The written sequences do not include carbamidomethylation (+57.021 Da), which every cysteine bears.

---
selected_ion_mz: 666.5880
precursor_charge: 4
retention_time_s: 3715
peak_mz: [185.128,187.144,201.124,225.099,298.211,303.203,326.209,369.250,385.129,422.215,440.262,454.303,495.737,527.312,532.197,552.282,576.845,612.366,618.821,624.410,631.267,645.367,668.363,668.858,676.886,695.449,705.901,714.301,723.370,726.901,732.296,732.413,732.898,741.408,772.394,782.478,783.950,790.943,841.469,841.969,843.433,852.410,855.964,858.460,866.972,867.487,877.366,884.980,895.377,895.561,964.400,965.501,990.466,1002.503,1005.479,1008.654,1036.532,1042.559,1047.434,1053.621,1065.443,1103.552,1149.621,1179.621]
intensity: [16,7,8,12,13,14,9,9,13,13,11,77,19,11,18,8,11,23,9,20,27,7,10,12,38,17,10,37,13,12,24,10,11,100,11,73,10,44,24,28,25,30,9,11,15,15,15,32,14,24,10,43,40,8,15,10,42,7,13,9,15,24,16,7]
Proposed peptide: SHCFVTYSTVEEAVATRTALHGVK
Chance of being right: 0.99
Modifications: only the fixed ones
Chemical formula: C116H183N33O37S
Monoisotopic mass: 2662.3173 Da
Mass error: +2.1 ppm
Intensity explained: 42%
Backbone bonds with an ion: 14 of 23
Species: Homo sapiens
Precursor neutral mass: 2662.323 Da
Order not shown by the fragments: S1-H2, T6-Y7, A15-L20, G22-K24
Peaks accounted for: [(185.128, "internal AL"), (201.124, "internal VT"), (225.099, "b2"), (303.203, "y3"), (385.129, "b3"), (440.262, "y4"), (527.312, "y10^2+"), (532.197, "b4"), (576.845, "y11^2+"), (612.366, "y12^2+"), (631.267, "b5"), (676.886, "y13^2+"), (714.301, "b6-H2O"), (732.898, "y14-NH3^2+"), (741.408, "y14^2+"), (790.943, "y15^2+"), (841.469, "y16^2+"), (841.969, "y16^2+ iso1"), (877.366, "b7-H2O"), (884.980, "y17^2+"), (895.377, "b7"), (964.400, "b8-H2O"), (1053.621, "y10"), (1065.443, "b9-H2O")]

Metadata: The sample was taken from Homo sapiens. Sample details: strain: U2OS; treatment: untreated; time: 0 h; extract: His10-SUMO-2 conjugate purification (denaturing). Digest: trypsin. The method of fragmentation was HCD.